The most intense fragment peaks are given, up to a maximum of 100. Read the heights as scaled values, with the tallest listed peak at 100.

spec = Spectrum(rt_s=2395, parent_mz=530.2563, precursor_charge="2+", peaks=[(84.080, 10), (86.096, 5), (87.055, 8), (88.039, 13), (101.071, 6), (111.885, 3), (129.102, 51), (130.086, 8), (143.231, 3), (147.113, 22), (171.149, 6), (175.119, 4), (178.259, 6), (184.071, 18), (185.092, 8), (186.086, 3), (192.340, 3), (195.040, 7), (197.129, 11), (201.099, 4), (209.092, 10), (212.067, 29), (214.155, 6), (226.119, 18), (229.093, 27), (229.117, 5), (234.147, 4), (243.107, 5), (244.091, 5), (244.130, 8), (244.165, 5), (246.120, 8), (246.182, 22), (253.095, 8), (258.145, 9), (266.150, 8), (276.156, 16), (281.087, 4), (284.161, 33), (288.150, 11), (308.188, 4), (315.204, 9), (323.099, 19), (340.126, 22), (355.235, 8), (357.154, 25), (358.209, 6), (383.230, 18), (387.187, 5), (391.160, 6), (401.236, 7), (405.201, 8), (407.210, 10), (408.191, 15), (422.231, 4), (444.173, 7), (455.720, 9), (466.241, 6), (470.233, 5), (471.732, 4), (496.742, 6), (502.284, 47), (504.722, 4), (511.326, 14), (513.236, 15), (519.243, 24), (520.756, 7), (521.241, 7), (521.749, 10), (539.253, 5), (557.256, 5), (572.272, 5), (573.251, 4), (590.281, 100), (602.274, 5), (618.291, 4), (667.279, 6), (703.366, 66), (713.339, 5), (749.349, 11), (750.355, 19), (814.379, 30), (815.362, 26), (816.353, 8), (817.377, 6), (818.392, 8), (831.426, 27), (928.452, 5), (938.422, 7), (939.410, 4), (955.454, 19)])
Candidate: NNQIANEEK
Reliability: 0.99
Modifications: none | Formula: C42H70N14O18 | Bond coverage: 7 of 8 | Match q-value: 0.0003
Fragment matches: immonium K-NH3 = 84.08, immonium L/I = 86.10, a1 = 87.06, immonium Q = 101.07, y1-H2O = 129.10, y1-NH3 = 130.09, y1 = 147.11, int AN = 186.09, a2 = 201.10, b2-NH3 = 212.07, b2 = 229.09, y2-H2O = 258.15, y2 = 276.16, b3-NH3 = 340.13, b3 = 357.15, y3-H2O = 387.19, y3 = 405.20, y7-H2O 2+ = 407.21, int ANEE = 444.17, b4 = 470.23, y4 = 519.24, precursor-NH3 2+ = 521.75, y5-H2O = 572.27, y5-NH3 = 573.25, y5 = 590.28, y6 = 703.37, y7 = 831.43, y8-NH3 = 928.45

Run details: Sample details: organism: Saccharomyces cerevisiae. Digestion enzyme: trypsin. Fragmentation | HCD.